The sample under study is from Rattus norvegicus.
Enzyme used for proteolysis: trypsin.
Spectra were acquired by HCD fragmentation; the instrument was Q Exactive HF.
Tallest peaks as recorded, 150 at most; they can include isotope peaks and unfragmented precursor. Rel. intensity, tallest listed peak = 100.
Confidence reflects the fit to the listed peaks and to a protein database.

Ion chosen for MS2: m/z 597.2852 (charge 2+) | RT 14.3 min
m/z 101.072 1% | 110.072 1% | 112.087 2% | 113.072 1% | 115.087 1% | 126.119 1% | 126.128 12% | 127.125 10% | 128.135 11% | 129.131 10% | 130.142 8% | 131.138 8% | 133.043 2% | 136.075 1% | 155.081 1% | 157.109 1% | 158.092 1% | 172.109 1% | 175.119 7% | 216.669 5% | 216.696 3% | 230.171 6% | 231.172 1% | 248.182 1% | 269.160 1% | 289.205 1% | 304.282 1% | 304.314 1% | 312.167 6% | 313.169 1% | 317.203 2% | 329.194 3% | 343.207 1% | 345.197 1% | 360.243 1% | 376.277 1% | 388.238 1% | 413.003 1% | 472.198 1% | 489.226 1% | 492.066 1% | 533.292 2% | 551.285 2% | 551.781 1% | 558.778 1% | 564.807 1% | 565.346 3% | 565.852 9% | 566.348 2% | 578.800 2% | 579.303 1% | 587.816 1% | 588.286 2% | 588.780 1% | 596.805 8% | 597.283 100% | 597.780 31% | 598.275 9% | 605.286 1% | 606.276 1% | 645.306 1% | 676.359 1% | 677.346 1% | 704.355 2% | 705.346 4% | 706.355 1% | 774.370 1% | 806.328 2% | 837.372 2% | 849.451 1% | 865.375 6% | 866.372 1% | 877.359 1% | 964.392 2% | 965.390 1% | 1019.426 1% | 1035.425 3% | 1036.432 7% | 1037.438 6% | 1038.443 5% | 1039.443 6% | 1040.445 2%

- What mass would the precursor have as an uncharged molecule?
  With 1.00728 as the proton mass, (m/z − 1.00728) × 2 = 1192.556 Da.

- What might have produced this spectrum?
  [+229.1629]-SC[+57.0215]EVC[+57.0215]PGR
Certainty: firm, 98%

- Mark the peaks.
  112.09 = immonium R-NH3, 126.12 = reporter ion, 126.13 = reporter ion, 127.13 = reporter ion, 128.14 = reporter ion, 129.13 = reporter ion, 130.14 = reporter ion, 131.14 = reporter ion, 133.04 = immonium C(cam), 157.11 = y(1)-H2O, 158.09 = y(1)-NH3, 175.12 = y(1), 230.17 = whole tag, 231.17 = whole tag isotope, 289.21 = a(1), 312.17 = y(3)-NH3, 313.17 = y(3)-NH3 isotope, 317.20 = b(1), 329.19 = y(3), 472.20 = y(4)-NH3, 489.23 = y(4), 588.29 = y(5), 588.78 = prec-NH3^2+, 597.28 = prec^2+, 597.78 = prec^2+ isotope, 606.28 = b(3), 677.35 = a(4), 705.35 = b(4), 706.36 = b(4) isotope, 865.38 = b(5), 866.37 = b(5) isotope, 877.36 = y(7)

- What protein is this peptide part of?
  Folliculin (Flcn, Q76JQ2), residues 130 to 137.

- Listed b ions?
  b1, b3, b4 and b5.

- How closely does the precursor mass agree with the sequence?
  By calculation the m/z is 597.2839, which means an error of +2.2 ppm.